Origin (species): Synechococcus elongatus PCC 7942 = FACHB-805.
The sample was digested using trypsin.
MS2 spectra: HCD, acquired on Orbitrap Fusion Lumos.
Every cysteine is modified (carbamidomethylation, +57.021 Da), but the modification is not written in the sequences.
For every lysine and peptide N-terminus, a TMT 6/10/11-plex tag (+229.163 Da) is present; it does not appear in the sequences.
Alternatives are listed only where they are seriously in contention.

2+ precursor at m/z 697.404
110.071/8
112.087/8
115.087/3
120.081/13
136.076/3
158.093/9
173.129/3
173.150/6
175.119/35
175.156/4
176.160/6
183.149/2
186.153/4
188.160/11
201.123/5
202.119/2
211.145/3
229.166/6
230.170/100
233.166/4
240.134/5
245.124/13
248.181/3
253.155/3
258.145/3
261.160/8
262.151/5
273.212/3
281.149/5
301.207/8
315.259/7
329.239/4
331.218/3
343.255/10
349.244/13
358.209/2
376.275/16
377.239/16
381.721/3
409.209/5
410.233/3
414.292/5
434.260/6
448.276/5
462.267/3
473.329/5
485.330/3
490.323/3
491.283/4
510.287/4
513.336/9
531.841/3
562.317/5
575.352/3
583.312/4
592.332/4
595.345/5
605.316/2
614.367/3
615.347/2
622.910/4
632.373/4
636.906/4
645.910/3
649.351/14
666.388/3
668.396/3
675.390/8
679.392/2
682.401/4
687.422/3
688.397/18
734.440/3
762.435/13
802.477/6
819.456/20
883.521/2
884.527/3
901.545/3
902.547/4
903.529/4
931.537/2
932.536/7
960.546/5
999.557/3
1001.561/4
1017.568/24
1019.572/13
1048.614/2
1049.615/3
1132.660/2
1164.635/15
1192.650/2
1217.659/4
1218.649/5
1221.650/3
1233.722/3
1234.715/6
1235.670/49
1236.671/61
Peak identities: y1 +R = 175.119; y2 +S = 262.151; y4 +SI = 462.267; y5 +L = 575.352; y6 +G = 632.373; y8 +GL = 802.477; y9 +T = 903.529; y10 +G = 960.546; y11 +G = 1017.568; b1 +F = 377.239; b2 +G = 434.260; b3 +G = 491.283; b4 +T = 592.332; b5 +G = 649.351; b6 +L = 762.435; b7 +G = 819.456; b8 +L = 932.536; b9 +S = 1019.572; b10 +I = 1132.660; y1-NH3 = 158.093; y2-NH3 = 245.124; y3-NH3 = 358.209; y6-H2O = 614.367; y6-NH3 = 615.347; y11-H2O = 999.557; b9-H2O = 1001.561; a1 = 349.244; a6 = 734.440; p-H2O++ = 688.397; internal GLS-H2O = 240.134; internal GLS = 258.145; immonium R-NH3 = 112.087; immonium F = 120.081; tag ion = 230.170
Top candidate: FGGTGLGLSISR
Confidence in the match: 99%
PTMs: only the fixed ones; Elemental formula: C59[13C]4H105N16[15N]O18; Intensity explained: 49%; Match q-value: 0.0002; Stretches of unproven order: none